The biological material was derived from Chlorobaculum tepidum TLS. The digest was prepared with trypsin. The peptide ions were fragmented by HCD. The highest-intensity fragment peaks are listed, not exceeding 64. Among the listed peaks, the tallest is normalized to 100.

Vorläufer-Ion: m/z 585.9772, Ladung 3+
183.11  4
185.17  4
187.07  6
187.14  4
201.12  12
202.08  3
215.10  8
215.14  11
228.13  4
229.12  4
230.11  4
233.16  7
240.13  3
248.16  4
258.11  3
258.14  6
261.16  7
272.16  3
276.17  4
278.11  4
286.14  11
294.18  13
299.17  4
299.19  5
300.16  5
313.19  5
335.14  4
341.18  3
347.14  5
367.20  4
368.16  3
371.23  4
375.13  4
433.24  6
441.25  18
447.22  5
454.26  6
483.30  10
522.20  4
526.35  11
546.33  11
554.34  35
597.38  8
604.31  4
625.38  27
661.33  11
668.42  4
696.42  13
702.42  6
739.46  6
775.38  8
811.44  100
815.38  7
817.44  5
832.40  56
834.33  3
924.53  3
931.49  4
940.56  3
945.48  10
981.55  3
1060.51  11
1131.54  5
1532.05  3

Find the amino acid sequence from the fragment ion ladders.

Precursor (3+) at m/z 585.9772: neutral mass 1754.910 Da.

y series (read from the C-terminus; start 19.018, water plus a proton):
y2 294.18: +275.16 = tentatively F + K, order unknown
y3 441.25: +147.07 = F
y4 604.31: +163.06 = Y
y5 661.33: +57.02 = G
y6 775.38: +114.05 = N
y7 832.40: +57.02 = G
y8 945.48: +113.08 = L/I
y9 1060.51: +115.03 = D
y10 1131.54: +71.03 = A
Subtract the last y ion from the whole peptide (MH+): 624.38 = a gap of unknown composition

b ladder (N-terminus first), start = proton (1.007):
b(n) 483.30: +482.29 = a gap of unknown composition
b(n) 554.34: +71.04 = A
b(n) 625.38: +71.04 = A
b(n) 696.42: +71.04 = A
b(n) 811.44: +115.02 = D
b(n) 924.53: +113.09 = L/I
b(n) 981.55: +57.02 = G

These steps get as far as [482.29]AAADLGNGYF[275.16], leaving the gaps open. L is written for L/I.

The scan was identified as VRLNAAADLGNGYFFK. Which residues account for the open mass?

VRLN weighs 482.297, for the gap of 482.29.
FK weighs 275.163, for the gap of 275.16.
The peptide's calculated mass is 1754.910 Da.

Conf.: 0.99
Fragment matches:
294.18,y_2
441.25,y_3
604.31,y_4
661.33,y_5
775.38,y_6
832.40,y_7
945.48,y_8
1060.51,y_9
1131.54,y_10
483.30,b_4
554.34,b_5
625.38,b_6
313.19,b_6(2+)
696.42,b_7
811.44,b_8
924.53,b_9
981.55,b_10
276.17,y_2-H2O
815.38,y_7-NH3
526.35,a_5
597.38,a_6
668.42,a_7
187.07,int(AD)
201.12,int(DL-CO)
228.13,int(LN)
229.12,int(DL)
258.11,int(AAD)
286.14,int(DLG)
299.17,int(LNA)
300.16,int(ADL)
335.14,int(NGY)
368.16,int(GYF)